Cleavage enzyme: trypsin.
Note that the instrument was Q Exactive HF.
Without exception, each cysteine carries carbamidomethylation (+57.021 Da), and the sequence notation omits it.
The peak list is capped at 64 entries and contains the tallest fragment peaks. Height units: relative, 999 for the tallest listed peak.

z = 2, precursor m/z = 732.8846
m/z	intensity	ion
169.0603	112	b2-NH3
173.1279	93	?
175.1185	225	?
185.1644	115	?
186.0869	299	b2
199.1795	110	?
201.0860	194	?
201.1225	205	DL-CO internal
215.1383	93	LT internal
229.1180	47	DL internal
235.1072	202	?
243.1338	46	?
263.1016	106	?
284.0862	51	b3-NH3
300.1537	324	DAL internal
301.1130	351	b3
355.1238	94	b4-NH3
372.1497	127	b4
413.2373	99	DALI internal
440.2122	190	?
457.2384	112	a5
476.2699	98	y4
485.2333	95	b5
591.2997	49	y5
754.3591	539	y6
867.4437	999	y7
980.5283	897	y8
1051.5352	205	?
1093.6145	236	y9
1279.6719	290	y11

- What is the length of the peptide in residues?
  13 residues long.

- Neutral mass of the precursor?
  Neutral mass = 2 × (m/z − 1.00728) = 1463.755 Da.

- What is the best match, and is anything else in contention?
  1. GQDALIIYDDLTK | confident, 99%